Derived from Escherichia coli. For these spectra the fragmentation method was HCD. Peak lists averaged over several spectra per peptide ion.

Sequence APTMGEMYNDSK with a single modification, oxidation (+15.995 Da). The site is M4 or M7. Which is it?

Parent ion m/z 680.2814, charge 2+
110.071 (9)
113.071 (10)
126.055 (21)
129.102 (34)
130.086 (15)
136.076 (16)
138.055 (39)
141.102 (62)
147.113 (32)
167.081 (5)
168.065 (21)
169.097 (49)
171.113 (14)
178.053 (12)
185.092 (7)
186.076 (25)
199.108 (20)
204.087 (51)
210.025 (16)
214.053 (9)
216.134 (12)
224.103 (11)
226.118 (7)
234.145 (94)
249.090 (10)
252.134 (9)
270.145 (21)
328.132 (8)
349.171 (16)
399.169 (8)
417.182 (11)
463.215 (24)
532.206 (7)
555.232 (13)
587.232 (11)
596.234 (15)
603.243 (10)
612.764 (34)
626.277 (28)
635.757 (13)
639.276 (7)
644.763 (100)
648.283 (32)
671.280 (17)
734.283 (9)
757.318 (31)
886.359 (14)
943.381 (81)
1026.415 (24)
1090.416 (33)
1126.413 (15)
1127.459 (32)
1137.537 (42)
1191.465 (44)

It sits on M4: APTM[+15.9949]GEMYNDSK. Fits M4, not M7: y6 at 757.318, y7 at 886.359 and y8 at 943.381.

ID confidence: very high, 99%
Ion assignments: 129.102 [y1-H2O] | 130.086 [y1-NH3] | 136.076 [immonium Y] | 141.102 [a2] | 147.113 [y1] | 169.097 [b2] | 171.113 [int PT-CO] | 199.108 [int PT] | 216.134 [y2-H2O] | 234.145 [y2] | 249.090 [int TM[+15.9949]] | 252.134 [b3-H2O] | 270.145 [b3] | 349.171 [y3] | 399.169 [b4-H2O] | 417.182 [b4] | 463.215 [y4] | 532.206 [int PTM[+15.9949]GE] | 587.232 [y10-H2O++] | 596.234 [y10++] | 603.243 [b6] | 612.764 [y11-CH4SO++] | 626.277 [y5] | 635.757 [y11-H2O++] | 644.763 [y11++] | 648.283 [parent-CH4SO++] | 671.280 [parent-H2O++] | 734.283 [b7] | 757.318 [y6] | 886.359 [y7] | 943.381 [y8] | 1026.415 [y9-CH4SO] | 1090.416 [y9] | 1126.413 [b10] | 1127.459 [y10-CH4SO] | 1191.465 [y10]